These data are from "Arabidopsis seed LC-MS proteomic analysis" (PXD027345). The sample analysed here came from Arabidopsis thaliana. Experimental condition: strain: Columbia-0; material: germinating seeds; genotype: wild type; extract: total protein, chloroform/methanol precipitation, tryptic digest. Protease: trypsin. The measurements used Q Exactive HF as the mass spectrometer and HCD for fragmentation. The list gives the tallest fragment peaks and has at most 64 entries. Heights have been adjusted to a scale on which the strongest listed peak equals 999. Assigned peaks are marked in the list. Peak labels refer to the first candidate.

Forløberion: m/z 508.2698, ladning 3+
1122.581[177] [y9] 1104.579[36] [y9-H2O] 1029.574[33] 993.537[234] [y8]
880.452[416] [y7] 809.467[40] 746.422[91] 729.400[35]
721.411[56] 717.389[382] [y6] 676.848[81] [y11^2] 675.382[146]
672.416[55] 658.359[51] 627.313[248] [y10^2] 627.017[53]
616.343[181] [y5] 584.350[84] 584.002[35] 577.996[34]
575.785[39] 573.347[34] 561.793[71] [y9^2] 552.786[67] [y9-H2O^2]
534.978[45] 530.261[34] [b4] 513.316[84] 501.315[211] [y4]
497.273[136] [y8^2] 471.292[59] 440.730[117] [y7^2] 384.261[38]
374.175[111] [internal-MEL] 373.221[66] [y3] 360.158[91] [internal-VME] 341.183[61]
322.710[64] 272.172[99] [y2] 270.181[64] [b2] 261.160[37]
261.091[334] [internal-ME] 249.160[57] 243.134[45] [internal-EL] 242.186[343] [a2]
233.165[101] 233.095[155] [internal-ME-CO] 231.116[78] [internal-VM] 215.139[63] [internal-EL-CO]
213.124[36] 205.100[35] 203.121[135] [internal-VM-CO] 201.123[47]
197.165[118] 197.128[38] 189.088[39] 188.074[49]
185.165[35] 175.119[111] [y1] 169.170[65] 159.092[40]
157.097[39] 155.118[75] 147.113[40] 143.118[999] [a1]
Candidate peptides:
- (+57.02)-IVMELYTDKTPR | 85%
Monoisotopic mass: 1521.7861 Da; Mass error: +1.0 ppm; Matched intensity: 72%; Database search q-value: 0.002; Source protein: Peptidyl-prolyl cis-trans isomerase CYP18-3 (CYP18-3, P34790); Taxon: Arabidopsis thaliana; Measured neutral mass: 1521.788 Da; Stretches of unproven order: none